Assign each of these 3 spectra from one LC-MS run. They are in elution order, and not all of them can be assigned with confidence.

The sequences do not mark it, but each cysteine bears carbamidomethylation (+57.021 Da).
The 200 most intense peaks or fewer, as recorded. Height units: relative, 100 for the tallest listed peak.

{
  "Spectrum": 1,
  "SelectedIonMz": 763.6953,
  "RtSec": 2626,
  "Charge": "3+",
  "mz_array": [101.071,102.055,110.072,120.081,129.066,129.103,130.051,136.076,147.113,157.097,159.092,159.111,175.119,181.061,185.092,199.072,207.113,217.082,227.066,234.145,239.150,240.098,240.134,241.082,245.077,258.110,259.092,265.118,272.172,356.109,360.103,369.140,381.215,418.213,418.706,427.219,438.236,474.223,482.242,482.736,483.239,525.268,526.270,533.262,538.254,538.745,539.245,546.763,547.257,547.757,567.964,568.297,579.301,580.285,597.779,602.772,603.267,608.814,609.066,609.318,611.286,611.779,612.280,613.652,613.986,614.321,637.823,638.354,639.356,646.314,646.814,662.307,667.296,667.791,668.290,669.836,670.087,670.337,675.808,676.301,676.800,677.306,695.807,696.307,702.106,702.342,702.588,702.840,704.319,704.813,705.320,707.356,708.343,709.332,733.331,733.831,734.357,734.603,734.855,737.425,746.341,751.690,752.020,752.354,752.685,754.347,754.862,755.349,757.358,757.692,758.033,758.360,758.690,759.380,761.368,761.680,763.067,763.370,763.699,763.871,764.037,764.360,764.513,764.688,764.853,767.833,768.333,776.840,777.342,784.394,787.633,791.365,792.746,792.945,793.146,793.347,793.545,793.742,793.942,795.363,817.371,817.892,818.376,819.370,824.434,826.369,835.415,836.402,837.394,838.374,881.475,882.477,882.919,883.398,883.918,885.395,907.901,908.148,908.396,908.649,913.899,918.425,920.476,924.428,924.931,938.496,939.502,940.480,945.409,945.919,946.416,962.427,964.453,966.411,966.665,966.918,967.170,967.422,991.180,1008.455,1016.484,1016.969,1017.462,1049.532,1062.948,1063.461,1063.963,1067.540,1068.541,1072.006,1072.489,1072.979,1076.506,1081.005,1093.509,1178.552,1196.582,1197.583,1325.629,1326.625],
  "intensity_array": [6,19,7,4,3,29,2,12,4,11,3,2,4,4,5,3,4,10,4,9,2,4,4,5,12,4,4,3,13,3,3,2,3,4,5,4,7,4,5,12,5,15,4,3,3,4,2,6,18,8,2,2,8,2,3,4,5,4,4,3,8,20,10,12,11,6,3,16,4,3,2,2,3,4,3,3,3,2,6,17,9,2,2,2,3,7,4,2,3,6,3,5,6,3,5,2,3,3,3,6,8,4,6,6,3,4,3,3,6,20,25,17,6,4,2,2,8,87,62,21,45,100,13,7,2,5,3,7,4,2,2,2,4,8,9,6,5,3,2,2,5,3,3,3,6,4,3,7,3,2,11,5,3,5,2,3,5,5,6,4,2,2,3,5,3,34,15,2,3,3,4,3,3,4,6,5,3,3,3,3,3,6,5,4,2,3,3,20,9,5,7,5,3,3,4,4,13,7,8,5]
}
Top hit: KQGQHQ[Deamidated]QQEEEGGSVLSGFSK
Conf.: 0.70
Runners-up: KQGQHQQ[Deamidated]QEEEGGSVLSGFSK (0.25)
Positional isomers that this scan does not fully resolve.
Observed mass: 2288.064 Da
Peak annotations (best match): y(1) = 147.113, y(2) = 234.145, y(3) = 381.215, y(4) = 438.236, y(5) = 525.268, y(6) = 638.354, y(7) = 737.425, y(9) = 881.475, y(10) = 938.496, y(11) = 1067.540, y(12) = 1196.582, y(13) = 1325.629, y(15)²⁺ = 791.365, y(17)²⁺ = 924.428, y(19)²⁺ = 1016.969, y(20)²⁺ = 1081.005, b(5) = 579.301, b(6) = 708.343, b(7) = 836.402, b(7)²⁺ = 418.706, b(8) = 964.453, b(8)²⁺ = 482.736, b(9) = 1093.509, b(9)²⁺ = 547.257, b(10)²⁺ = 611.779, b(11)²⁺ = 676.301, b(12)²⁺ = 704.813, b(13)²⁺ = 733.331, b(14)²⁺ = 776.840, b(15)²⁺ = 826.369, b(16)²⁺ = 882.919, b(20)²⁺ = 1072.006, y(1)-H2O = 129.103, y(10)-H2O = 920.476, y(11)-H2O = 1049.532, y(19)-NH3²⁺ = 1008.455, y(20)-NH3²⁺ = 1072.489, b(2)-H2O = 239.150, b(2)-NH3 = 240.134, b(2)-H2O²⁺ = 120.081, b(8)-NH3²⁺ = 474.223, b(9)-H2O²⁺ = 538.254, b(9)-NH3²⁺ = 538.745, b(10)-H2O²⁺ = 602.772, b(10)-NH3²⁺ = 603.267, b(11)-H2O²⁺ = 667.296, b(11)-NH3²⁺ = 667.791, b(12)-H2O²⁺ = 695.807, b(12)-NH3²⁺ = 696.307, b(14)-H2O²⁺ = 767.833, b(15)-H2O²⁺ = 817.371, b(18)-NH3²⁺ = 946.416, prec-H2O³⁺ = 757.692, prec³⁺ = 763.699, internal EE-H2O = 241.082, internal Q[Deamidated]Q = 258.110, internal EE = 259.092, imm Q = 101.071, imm E = 102.055, imm H = 110.072, b(8)²⁺ M+1 = 483.239, y(5) M+1 = 526.270, b(9)-NH3²⁺ M+1 = 539.245, b(9)²⁺ M+1 = 547.757, b(10)²⁺ M+1 = 612.280, y(6) M+1 = 639.356, b(11)-NH3²⁺ M+1 = 668.290, b(11)²⁺ M+1 = 676.800, b(11)²⁺ M+2 = 677.306, b(12)²⁺ M+1 = 705.320, b(13)²⁺ M+1 = 733.831, prec-H2O³⁺ M+1 = 758.033, prec³⁺ M+1 = 764.037, b(14)-H2O²⁺ M+1 = 768.333, b(14)²⁺ M+1 = 777.342, y(9) M+1 = 882.477, y(17)²⁺ M+1 = 924.931, y(10) M+1 = 939.502, y(19)²⁺ M+1 = 1017.462, y(11) M+1 = 1068.541, y(12) M+1 = 1197.583, y(13) M+1 = 1326.625

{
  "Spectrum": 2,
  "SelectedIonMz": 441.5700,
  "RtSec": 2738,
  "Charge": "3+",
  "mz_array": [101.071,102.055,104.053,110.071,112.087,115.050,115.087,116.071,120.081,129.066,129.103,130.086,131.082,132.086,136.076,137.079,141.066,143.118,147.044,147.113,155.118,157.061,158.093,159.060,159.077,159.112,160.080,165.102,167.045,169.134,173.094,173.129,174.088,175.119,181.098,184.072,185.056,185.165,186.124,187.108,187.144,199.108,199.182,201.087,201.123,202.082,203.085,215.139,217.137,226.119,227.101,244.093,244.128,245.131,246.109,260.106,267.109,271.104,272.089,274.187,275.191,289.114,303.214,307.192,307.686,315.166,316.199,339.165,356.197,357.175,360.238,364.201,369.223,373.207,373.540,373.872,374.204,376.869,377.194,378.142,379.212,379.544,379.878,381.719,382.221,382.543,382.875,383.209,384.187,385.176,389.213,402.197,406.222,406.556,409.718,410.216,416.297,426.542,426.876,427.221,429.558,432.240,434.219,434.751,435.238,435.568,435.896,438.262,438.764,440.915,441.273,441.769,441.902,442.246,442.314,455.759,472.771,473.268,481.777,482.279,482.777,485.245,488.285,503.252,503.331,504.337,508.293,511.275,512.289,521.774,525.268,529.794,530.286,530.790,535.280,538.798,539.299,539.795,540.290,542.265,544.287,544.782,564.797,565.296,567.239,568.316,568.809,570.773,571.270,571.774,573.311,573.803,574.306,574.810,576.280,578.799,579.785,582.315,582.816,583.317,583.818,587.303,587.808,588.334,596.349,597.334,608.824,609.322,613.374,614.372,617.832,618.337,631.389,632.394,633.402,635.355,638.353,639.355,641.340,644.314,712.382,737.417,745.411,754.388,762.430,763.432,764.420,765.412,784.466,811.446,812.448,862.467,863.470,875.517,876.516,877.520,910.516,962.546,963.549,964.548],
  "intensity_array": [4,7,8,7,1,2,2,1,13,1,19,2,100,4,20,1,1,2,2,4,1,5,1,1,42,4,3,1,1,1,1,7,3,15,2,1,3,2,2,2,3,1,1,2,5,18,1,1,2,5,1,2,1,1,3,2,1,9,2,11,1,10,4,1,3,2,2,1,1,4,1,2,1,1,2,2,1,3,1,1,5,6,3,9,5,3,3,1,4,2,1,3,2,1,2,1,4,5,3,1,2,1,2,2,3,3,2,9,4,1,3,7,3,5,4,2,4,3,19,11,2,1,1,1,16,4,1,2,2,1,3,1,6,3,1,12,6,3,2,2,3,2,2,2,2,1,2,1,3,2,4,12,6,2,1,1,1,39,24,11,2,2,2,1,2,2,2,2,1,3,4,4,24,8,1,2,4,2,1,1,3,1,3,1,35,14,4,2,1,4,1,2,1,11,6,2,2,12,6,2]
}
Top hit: SASNSLMQSLKR with an M+1 precursor
Conf.: 0.99
Runners-up: none
Theoretical neutral mass: 1320.6820 Da
Cleavages seen: 11 of 11
Observed mass: 1321.688 Da (M+1 peak)
Stretches of unproven order: none
Peak annotations: y(1) = 175.119, y(2) = 303.214, y(3) = 416.297, y(4) = 503.331, y(5) = 631.389, y(5)²⁺ = 316.199, y(6) = 762.430, y(6)²⁺ = 381.719, y(7) = 875.517, y(7)²⁺ = 438.262, y(8) = 962.546, y(8)²⁺ = 481.777, y(9)²⁺ = 538.798, y(10)²⁺ = 582.315, y(11)²⁺ = 617.832, b(2) = 159.077, b(3) = 246.109, y(1)-NH3 = 158.093, y(5)-H2O = 613.374, y(5)-H2O²⁺ = 307.192, y(5)-NH3²⁺ = 307.686, y(6)-NH3 = 745.411, y(6)-NH3²⁺ = 373.207, y(8)-H2O²⁺ = 472.771, y(9)-H2O²⁺ = 529.794, y(9)-NH3²⁺ = 530.286, y(10)-H2O²⁺ = 573.311, y(10)-NH3²⁺ = 573.803, y(11)-H2O²⁺ = 608.824, y(11)-NH3²⁺ = 609.322, b(2)-H2O = 141.066, a(2) = 131.082, internal SL-CO = 173.129, internal SN-CO = 174.088, internal SN-H2O = 184.072, internal SL = 201.123, internal SN = 202.082, internal LM-CO = 217.137, internal LM = 245.131, internal MQ = 260.106, internal SNS-H2O = 271.104, internal SNS = 289.114, internal NSL = 315.166, internal SNSL = 402.197, imm Q = 101.071, imm M = 104.053, imm R-NH3 = 112.087, a(2) M+1 = 132.086, b(2) M+1 = 160.080, internal SN M+1 = 203.085, y(6)²⁺ M+1 = 382.221, y(7)²⁺ M+1 = 438.764, y(8)²⁺ M+1 = 482.279, y(8)²⁺ M+2 = 482.777, y(4) M+1 = 504.337, y(9)-NH3²⁺ M+1 = 530.790, y(9)²⁺ M+1 = 539.299, y(10)-NH3²⁺ M+1 = 574.306, y(10)-NH3²⁺ M+2 = 574.810, y(10)²⁺ M+1 = 582.816, y(10)²⁺ M+2 = 583.317, y(10)²⁺ M+3 = 583.818, y(5)-H2O M+1 = 614.372, y(11)²⁺ M+1 = 618.337, y(5) M+1 = 632.394, y(5) M+2 = 633.402, y(6) M+1 = 763.432, y(7) M+1 = 876.516, y(7) M+2 = 877.520, y(8) M+1 = 963.549, y(8) M+2 = 964.548

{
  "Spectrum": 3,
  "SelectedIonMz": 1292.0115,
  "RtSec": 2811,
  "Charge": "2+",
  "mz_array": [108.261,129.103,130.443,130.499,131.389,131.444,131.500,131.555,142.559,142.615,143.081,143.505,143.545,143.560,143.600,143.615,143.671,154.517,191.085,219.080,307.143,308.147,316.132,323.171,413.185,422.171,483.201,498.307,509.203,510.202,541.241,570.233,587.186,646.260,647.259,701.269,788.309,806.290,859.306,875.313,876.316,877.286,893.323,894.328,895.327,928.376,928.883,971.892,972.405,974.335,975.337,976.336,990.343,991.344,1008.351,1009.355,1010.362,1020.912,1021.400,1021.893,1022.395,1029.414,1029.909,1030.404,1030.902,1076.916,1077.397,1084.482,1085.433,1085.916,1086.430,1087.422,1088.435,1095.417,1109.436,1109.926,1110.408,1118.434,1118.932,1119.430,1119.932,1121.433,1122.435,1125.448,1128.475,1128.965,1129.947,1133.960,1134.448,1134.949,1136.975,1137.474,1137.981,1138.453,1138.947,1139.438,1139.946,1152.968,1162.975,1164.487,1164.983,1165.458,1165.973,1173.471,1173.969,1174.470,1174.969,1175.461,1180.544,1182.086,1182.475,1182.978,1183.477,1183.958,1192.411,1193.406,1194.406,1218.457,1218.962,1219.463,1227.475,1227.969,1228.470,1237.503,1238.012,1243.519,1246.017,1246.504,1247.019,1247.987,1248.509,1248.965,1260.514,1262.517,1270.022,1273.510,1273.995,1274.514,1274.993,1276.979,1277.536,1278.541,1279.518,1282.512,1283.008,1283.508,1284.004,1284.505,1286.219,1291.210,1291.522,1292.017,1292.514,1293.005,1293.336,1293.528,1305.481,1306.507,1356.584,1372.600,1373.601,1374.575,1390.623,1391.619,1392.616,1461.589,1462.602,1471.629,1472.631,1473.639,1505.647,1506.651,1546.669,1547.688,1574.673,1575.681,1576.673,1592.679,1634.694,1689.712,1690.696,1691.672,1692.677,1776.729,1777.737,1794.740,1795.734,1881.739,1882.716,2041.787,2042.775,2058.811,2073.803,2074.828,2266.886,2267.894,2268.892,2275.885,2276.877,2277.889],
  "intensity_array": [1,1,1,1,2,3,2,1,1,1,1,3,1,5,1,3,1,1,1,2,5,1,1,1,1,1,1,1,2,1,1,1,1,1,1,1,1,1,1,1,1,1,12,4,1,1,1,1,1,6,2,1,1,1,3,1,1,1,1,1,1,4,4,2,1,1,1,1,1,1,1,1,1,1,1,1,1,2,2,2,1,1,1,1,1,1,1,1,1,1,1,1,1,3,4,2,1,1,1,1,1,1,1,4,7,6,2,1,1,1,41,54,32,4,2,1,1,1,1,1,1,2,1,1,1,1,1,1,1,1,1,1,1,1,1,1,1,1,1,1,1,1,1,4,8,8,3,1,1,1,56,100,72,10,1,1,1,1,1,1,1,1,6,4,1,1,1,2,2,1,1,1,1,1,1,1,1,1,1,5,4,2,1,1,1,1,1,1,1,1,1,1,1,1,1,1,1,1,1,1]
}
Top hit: SMPPQCSCEDIRLN[Deamidated]SCHSDCK with an M+1 precursor
Conf.: 0.90
Runners-up: none
Theoretical neutral mass: 2581.0124 Da
Cleavages seen: 20 of 20
Observed mass: 2582.008 Da (M+1 peak)
Stretches of unproven order: none
Peak annotations: y(2) = 307.143, y(3) = 422.171, y(4) = 509.203, y(5) = 646.260, y(6) = 806.290, y(7) = 893.323, y(8) = 1008.351, y(9) = 1121.433, y(10) = 1277.536, y(11) = 1390.623, y(12) = 1505.647, y(13) = 1634.694, y(14) = 1794.740, y(15) = 1881.739, y(16) = 2041.787, y(16)²⁺ = 1021.400, y(17)²⁺ = 1085.433, y(18) = 2266.886, y(18)²⁺ = 1133.960, y(19)²⁺ = 1182.475, y(20)²⁺ = 1247.987, b(2) = 219.080, b(3) = 316.132, b(4) = 413.185, b(5) = 541.241, b(6) = 701.269, b(7) = 788.309, b(10) = 1192.411, b(11) = 1305.481, b(12) = 1461.589, b(13) = 1574.673, b(14) = 1689.712, b(15) = 1776.729, b(17) = 2073.803, b(19) = 2275.885, b(19)²⁺ = 1138.453, b(20)²⁺ = 1218.457, y(1)-H2O = 129.103, y(7)-H2O = 875.313, y(8)-H2O = 990.343, y(10)-NH3 = 1260.514, y(11)-H2O = 1372.600, y(17)-NH3²⁺ = 1076.916, y(18)-NH3²⁺ = 1125.448, y(19)-H2O²⁺ = 1173.471, y(19)-NH3²⁺ = 1173.969, b(19)-NH3²⁺ = 1129.947, a(2) = 191.085, prec-H2O²⁺ = 1282.512, prec-NH3²⁺ = 1283.008, internal PPQ = 323.171, internal PPQC = 483.201, internal DIRL = 498.307, internal PPQCS = 570.233, y(2) M+1 = 308.147, y(4) M+1 = 510.202, y(5) M+1 = 647.259, y(7)-H2O M+1 = 876.316, y(7) M+1 = 894.328, y(7) M+2 = 895.327, y(8)-H2O M+1 = 991.344, y(8) M+1 = 1009.355, y(8) M+2 = 1010.362, y(16)²⁺ M+1 = 1021.893, y(16)²⁺ M+2 = 1022.395, y(9) M+1 = 1122.435, b(19)²⁺ M+1 = 1138.947, b(19)²⁺ M+2 = 1139.438, b(19)²⁺ M+3 = 1139.946, y(19)-NH3²⁺ M+1 = 1174.470, y(19)-NH3²⁺ M+2 = 1174.969, y(19)-NH3²⁺ M+3 = 1175.461, y(19)²⁺ M+1 = 1182.978, y(19)²⁺ M+2 = 1183.477, b(10) M+1 = 1193.406, b(10) M+2 = 1194.406, b(20)²⁺ M+1 = 1218.962, b(20)²⁺ M+2 = 1219.463, y(10) M+1 = 1278.541, prec-NH3²⁺ M+1 = 1283.508, prec-NH3²⁺ M+2 = 1284.004, prec-NH3²⁺ M+3 = 1284.505, y(11)-H2O M+1 = 1373.601, y(11) M+1 = 1391.619, y(11) M+2 = 1392.616, b(12) M+1 = 1462.602, y(12) M+1 = 1506.651, b(13) M+1 = 1575.681, b(13) M+2 = 1576.673, b(15) M+1 = 1777.737, y(14) M+1 = 1795.734, y(16) M+1 = 2042.775, y(18) M+1 = 2267.894, y(18) M+2 = 2268.892, b(19) M+1 = 2276.877, b(19) M+2 = 2277.889

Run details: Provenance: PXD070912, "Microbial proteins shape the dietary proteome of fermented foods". Conditions of this sample: material: tempeh; extract: SDS lysate, S-Trap tryptic peptides. Protein cleavage by trypsin. Which instrument and fragmentation? Orbitrap Exploris 480 and HCD.